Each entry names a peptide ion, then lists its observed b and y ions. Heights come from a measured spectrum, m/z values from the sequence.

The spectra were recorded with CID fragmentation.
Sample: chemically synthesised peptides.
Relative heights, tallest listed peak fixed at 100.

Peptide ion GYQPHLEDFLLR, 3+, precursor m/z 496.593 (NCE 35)
144.605 1 (y2++)
175.119 1 (y1+)
201.147 1 (y3++)
221.092 13 (b2+)
274.681 1 (y4++)
288.203 2 (y2+)
292.135 1 (b5++)
332.195 1 (y5++)
348.677 1 (b6++)
349.151 7 (b3+)
396.716 1 (y6++)
401.287 2 (y3+)
413.198 2 (b7++)
446.203 1 (b4+)
453.258 1 (y7++)
470.712 1 (b8++)
521.788 10 (y8++)
544.246 1 (b9++)
548.355 2 (y4+)
570.314 100 (y9++)
583.262 1 (b5+)
600.788 1 (b10++)
634.343 81 (y10++)
657.330 1 (b11++)
663.382 2 (y5+)
696.346 1 (b6+)
792.425 1 (y6+)
825.389 1 (b7+)
905.509 1 (y7+)
940.416 1 (b8+)
1042.568 1 (y8+)
1087.484 1 (b9+)

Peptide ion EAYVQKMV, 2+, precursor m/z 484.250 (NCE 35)
201.087 20 (b2+)
249.127 7 (y2+)
253.144 1 (y4++)
360.190 10 (b6++)
364.150 6 (b3+)
377.222 18 (y3+)
384.210 10 (y6++)
425.710 100 (b7++)
505.280 12 (y4+)
591.277 5 (b5+)
604.349 6 (y5+)
719.372 4 (b6+)
767.412 22 (y6+)
838.449 3 (y7+)
850.413 24 (b7+)

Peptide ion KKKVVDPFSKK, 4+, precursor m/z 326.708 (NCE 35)
129.102 5 (b2++)
138.108 1 (y2++)
147.113 2 (y1+)
170.441 1 (y4+++)
181.624 1 (y3++)
195.148 1 (b5+++)
202.792 1 (y5+++)
241.134 1 (y6+++)
242.684 1 (b4++)
255.158 1 (y4++)
257.197 1 (b2+)
265.841 1 (b7+++)
274.157 1 (y7+++)
275.208 1 (y2+)
292.218 3 (b5++)
303.684 100 (y5++)
307.180 1 (y8+++)
314.864 3 (b8+++)
343.875 3 (b9+++)
349.732 42 (b6++)
349.878 42 (y9+++)
361.198 1 (y6++)
362.240 10 (y3+)
385.292 1 (b3+)
386.573 1 (b10+++)
392.576 7 (y10+++)
398.258 4 (b7++)
410.732 3 (y7++)
460.266 2 (y8++)
471.792 1 (b8++)
484.361 1 (b4+)
509.308 3 (y4+)
515.308 1 (b9++)
524.313 1 (y9++)
579.356 1 (b10++)
583.429 1 (b5+)
588.361 1 (y10++)
606.361 1 (y5+)
698.456 1 (b6+)

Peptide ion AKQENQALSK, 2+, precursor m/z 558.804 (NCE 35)
200.139 16 (b2+)
234.145 13 (y2+)
286.145 5 (b5++)
328.198 14 (b3+)
330.687 4 (y6++)
347.229 10 (y3+)
350.175 1 (b6++)
385.693 2 (b7++)
395.209 10 (y7++)
418.266 16 (y4+)
442.235 5 (b8++)
457.241 11 (b4+)
459.238 18 (y8++)
485.751 15 (b9++)
523.285 40 (y9++)
546.325 26 (y5+)
571.283 4 (b5+)
660.367 26 (y6+)
699.342 7 (b6+)
770.379 9 (b7+)
789.410 50 (y7+)
883.463 27 (b8+)
917.469 100 (y8+)
970.495 24 (b9+)
1045.564 1 (y9+)

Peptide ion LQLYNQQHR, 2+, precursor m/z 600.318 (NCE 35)
175.119 3 (y1+)
242.150 41 (b2+)
312.178 17 (y2+)
341.673 3 (y5++)
355.234 22 (b3+)
423.204 6 (y6++)
440.236 15 (y3+)
479.746 85 (y7++)
513.262 1 (b8++)
518.297 5 (b4+)
543.776 19 (y8++)
568.295 23 (y4+)
632.340 3 (b5+)
682.338 50 (y5+)
760.399 5 (b6+)
845.401 75 (y6+)
888.457 4 (b7+)
958.485 100 (y7+)
1025.516 16 (b8+)
1086.544 1 (y8+)

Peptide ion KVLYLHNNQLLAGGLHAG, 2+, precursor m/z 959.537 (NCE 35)
284.135 5 (y3+)
341.255 2 (b3+)
397.219 2 (y4+)
454.241 5 (y5+)
504.318 5 (b4+)
511.262 16 (y6+)
582.299 18 (y7+)
612.348 1 (b10++)
617.402 13 (b5+)
651.339 4 (y13++)
668.890 3 (b11++)
695.383 16 (y8+)
704.409 4 (b12++)
707.881 4 (y14++)
754.461 19 (b6+)
761.430 8 (b14++)
789.413 11 (y15++)
808.468 14 (y9+)
817.972 11 (b15++)
845.955 29 (y16++)
868.504 11 (b7+)
886.502 51 (b16++)
895.489 23 (y17++)
922.021 100 (b17++)
936.526 6 (y10+)
982.547 5 (b8+)
1050.569 13 (y11+)
1110.605 8 (b9+)
1164.612 26 (y12+)
1223.690 17 (b10+)
1301.671 46 (y13+)
1336.774 29 (b11+)
1407.811 28 (b12+)
1414.755 16 (y14+)
1464.832 8 (b13+)
1521.854 6 (b14+)
1577.818 6 (y15+)
1634.938 31 (b15+)
1690.902 1 (y16+)
1789.971 1 (y17+)

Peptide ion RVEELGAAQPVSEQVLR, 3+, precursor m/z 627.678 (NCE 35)
256.177 1 (b2+)
258.169 1 (y4++)
288.203 4 (y2+)
322.690 1 (y5++)
342.687 1 (b6++)
366.206 2 (y6++)
378.206 18 (b7++)
385.219 1 (b3+)
387.271 2 (y3+)
413.725 58 (b8++)
415.740 1 (y7++)
464.267 73 (y8++)
477.754 46 (b9++)
514.262 7 (b4+)
515.330 5 (y4+)
526.280 8 (b10++)
528.296 14 (y9++)
563.814 4 (y10++)
575.814 19 (b11++)
599.333 6 (y11++)
619.330 8 (b12++)
627.346 1 (b5+)
627.844 1 (y12++)
644.373 6 (y5+)
683.852 3 (b13++)
684.367 9 (b6+)
684.386 9 (y13++)
731.405 18 (y6+)
747.881 4 (b14++)
748.907 2 (y14++)
755.405 45 (b7+)
797.415 14 (b15++)
813.428 1 (y15++)
826.442 15 (b8+)
830.473 5 (y7+)
853.957 21 (b16++)
927.526 100 (y8+)
954.500 39 (b9+)
1055.584 4 (y9+)
1126.621 1 (y10+)
1150.621 1 (b11+)
1237.654 1 (b12+)
1366.696 1 (b13+)

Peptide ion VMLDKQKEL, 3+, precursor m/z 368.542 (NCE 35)
132.102 1 (y1+)
195.123 1 (y3++)
231.116 9 (b2+)
259.153 1 (y4++)
261.145 1 (y2+)
294.165 1 (b5++)
323.200 4 (y5++)
344.200 1 (b3+)
358.194 1 (b6++)
380.714 3 (y6++)
389.239 1 (y3+)
422.241 1 (b7++)
437.256 100 (y7++)
459.227 2 (b4+)
486.763 3 (b8++)
502.776 42 (y8++)
517.298 1 (y4+)
587.322 1 (b5+)
645.393 1 (y5+)
715.381 1 (b6+)
760.420 1 (y6+)
873.504 1 (y7+)

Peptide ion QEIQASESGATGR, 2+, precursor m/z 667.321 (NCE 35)
232.140 8 (y2+)
258.108 12 (b2+)
333.188 22 (y3+)
339.164 1 (y7++)
371.193 19 (b3+)
404.225 9 (y4+)
418.199 1 (y9++)
461.247 32 (y5+)
482.228 42 (y10++)
499.251 7 (b4+)
538.770 16 (y11++)
548.279 60 (y6+)
570.288 11 (b5+)
603.291 2 (y12++)
677.321 33 (y7+)
764.353 100 (y8+)
786.363 7 (b7+)
835.390 86 (y9+)
873.395 5 (b8+)
930.416 2 (b9+)
963.449 45 (y10+)
1001.453 5 (b10+)
1076.533 32 (y11+)
1102.501 4 (b11+)
1159.523 1 (b12+)
1205.576 1 (y12+)

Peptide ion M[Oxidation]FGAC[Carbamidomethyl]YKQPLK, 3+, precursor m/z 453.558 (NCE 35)
147.113 4 (y1+)
179.128 1 (y3++)
243.158 7 (y4++)
260.197 1 (y2+)
295.111 9 (b2+)
307.205 3 (y5++)
352.133 1 (b3+)
357.250 13 (y3+)
388.737 8 (y6++)
423.170 2 (b4+)
437.683 3 (b7++)
468.752 13 (y7++)
485.308 4 (y4+)
501.712 2 (b8++)
504.271 18 (y8++)
532.781 100 (y9++)
550.239 3 (b9++)
606.316 55 (y10++)
606.781 55 (b10++)
613.403 5 (y5+)
746.264 1 (b6+)
776.466 2 (y6+)
874.359 1 (b7+)
936.497 1 (y7+)
1002.417 1 (b8+)
1007.534 1 (y8+)

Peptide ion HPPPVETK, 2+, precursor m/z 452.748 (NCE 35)
147.113 6 (y1+)
235.119 17 (b2+)
248.160 9 (y2+)
377.203 3 (y3+)
384.219 100 (y7++)
429.224 10 (b4+)
573.324 10 (y5+)
657.336 13 (b6+)
670.377 21 (y6+)
758.383 3 (b7+)
767.430 20 (y7+)